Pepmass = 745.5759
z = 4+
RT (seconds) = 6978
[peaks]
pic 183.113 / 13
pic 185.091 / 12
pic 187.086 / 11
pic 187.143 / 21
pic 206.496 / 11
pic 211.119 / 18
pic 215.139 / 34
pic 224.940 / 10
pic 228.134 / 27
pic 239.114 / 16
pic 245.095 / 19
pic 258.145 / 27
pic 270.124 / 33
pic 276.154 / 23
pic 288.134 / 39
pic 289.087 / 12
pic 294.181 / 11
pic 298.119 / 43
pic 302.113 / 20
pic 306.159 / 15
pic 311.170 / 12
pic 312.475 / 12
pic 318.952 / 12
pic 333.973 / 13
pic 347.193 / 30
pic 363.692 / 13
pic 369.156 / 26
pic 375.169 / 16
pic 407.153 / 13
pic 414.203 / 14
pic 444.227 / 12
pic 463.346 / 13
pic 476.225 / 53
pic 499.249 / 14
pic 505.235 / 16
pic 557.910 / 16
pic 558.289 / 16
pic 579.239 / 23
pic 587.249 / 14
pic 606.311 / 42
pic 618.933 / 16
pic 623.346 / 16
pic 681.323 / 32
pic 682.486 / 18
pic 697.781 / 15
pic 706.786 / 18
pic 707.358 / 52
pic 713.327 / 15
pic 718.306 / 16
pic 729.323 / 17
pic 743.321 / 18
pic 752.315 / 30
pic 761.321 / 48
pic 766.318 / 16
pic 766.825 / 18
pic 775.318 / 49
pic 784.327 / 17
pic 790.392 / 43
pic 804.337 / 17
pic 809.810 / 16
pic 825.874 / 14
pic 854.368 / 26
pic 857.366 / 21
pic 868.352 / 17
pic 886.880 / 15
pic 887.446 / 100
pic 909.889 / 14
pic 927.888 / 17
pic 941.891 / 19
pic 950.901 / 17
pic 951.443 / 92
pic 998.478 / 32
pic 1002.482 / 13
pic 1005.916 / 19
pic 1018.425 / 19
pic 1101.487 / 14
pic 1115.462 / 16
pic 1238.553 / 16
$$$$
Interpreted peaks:
276.154: y2 +EK
347.193: y3 +A
606.311: y6 +GTT
707.358: y7 +T
951.443: y9 +PM[Oxidation]
476.225: y9 2+
825.874: y14 2+
784.327: b13 2+
950.901: b15 2+ +WF
258.145: y2-H2O
790.392: y8-CH4SO
887.446: y9-CH4SO
444.227: y9-CH4SO 2+
298.119: b2-H2O
369.156: b3-H2O
706.786: b12-H2O 2+
775.318: b13-H2O 2+
868.352: b14-H2O 2+
941.891: b15-H2O 2+
1005.916: b16-H2O 2+
288.134: a2
Peptide call: EWAM[Oxidation]EHGATHYTHWFQPM[Oxidation]TGTTAEK (confidence 90%)
Modified residues: oxidation on M4 and oxidation on M18
Chemical formula: C132H183N35O41S2
Theoretical neutral mass: 2978.2752 Da
Mass error: -0.2 ppm
Observed mass: 2978.274 Da

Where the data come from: Sampled organism(s): Chlorobaculum tepidum TLS. Experimental condition: material: whole cell lysate; time: 20 hours post incubation. Proteins were digested with trypsin. Ion dissociation was performed by HCD.